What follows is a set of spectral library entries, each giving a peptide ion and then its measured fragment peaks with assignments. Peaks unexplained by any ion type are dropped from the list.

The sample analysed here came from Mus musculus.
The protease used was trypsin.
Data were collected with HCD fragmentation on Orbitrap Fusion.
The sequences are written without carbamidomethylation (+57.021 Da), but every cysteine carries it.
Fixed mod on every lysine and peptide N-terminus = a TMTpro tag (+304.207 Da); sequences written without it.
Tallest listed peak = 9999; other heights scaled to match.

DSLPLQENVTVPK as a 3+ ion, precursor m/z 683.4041
- add_peak(183.150, 531) = internal LP-28
- add_peak(211.145, 421) = internal LP
- add_peak(244.093, 410) = internal EN
- add_peak(258.109, 583) = internal QE
- add_peak(274.691, 904) = y2^2+
- add_peak(305.216, 1009) = whole tag
- add_peak(339.204, 1815) = internal PLQ
- add_peak(420.243, 674) = b1
- add_peak(451.323, 3518) = y1
- add_peak(468.246, 539) = internal PLQE
- add_peak(507.276, 1339) = b2
- add_peak(548.375, 9999) = y2
- add_peak(582.290, 454) = internal PLQEN
- add_peak(592.366, 973) = a3
- add_peak(602.350, 702) = b3-18
- add_peak(620.360, 8149) = b3
- add_peak(647.446, 552) = y3
- add_peak(717.416, 478) = b4
- add_peak(748.492, 1032) = y4
- add_peak(802.501, 1850) = a5
- add_peak(830.497, 3120) = b5
- add_peak(958.557, 1373) = b6
- add_peak(1087.598, 936) = b7
- add_peak(1201.638, 395) = b8
Est. probability: 0.99

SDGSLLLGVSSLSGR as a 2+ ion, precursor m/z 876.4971
- add_peak(175.119, 2229) = y1
- add_peak(305.216, 1229) = whole tag
- add_peak(392.249, 1214) = b1
- add_peak(432.254, 1146) = y4
- add_peak(507.275, 2420) = b2
- add_peak(651.332, 2097) = b4
- add_peak(762.413, 1465) = y8
- add_peak(764.411, 1732) = b5
- add_peak(867.493, 2518) = parent-18^2+
- add_peak(988.588, 1335) = y10
- add_peak(1047.601, 1729) = b8
- add_peak(1245.722, 9999) = y13
- add_peak(1360.723, 1446) = y14
Est. probability: 0.99

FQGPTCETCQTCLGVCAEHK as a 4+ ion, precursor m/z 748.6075
- add_peak(262.086, 1842) = internal TC
- add_peak(289.097, 1761) = internal CQ
- add_peak(290.081, 1293) = internal CE
- add_peak(294.694, 1322) = y2^2+
- add_peak(305.216, 1804) = whole tag
- add_peak(390.145, 1188) = internal TCQ
- add_peak(424.290, 1139) = a1
- add_peak(451.322, 9999) = y1
- add_peak(452.285, 4570) = b1
- add_peak(474.750, 2739) = y5^2+
- add_peak(552.796, 4345) = y7^2+
- add_peak(588.382, 3642) = y2
- add_peak(609.337, 1343) = y8^2+
- add_peak(620.341, 962) = b3-17
- add_peak(637.366, 8158) = b3
- add_peak(689.353, 2917) = y9^2+
- add_peak(717.425, 1734) = y3
- add_peak(739.877, 4301) = y10^2+
- add_peak(788.462, 1826) = y4
- add_peak(795.394, 2062) = y11-17^2+
- add_peak(803.904, 913) = y11^2+
- add_peak(817.455, 1245) = b5-18
- add_peak(835.469, 3232) = b5
- add_peak(883.924, 1545) = y12^2+
- add_peak(934.447, 1293) = y13^2+
- add_peak(948.493, 3493) = y5
- add_peak(1047.562, 1063) = y6
- add_peak(1104.583, 2815) = y7
- add_peak(1124.540, 1278) = b7
- add_peak(1225.590, 1398) = b8
Est. probability: 0.99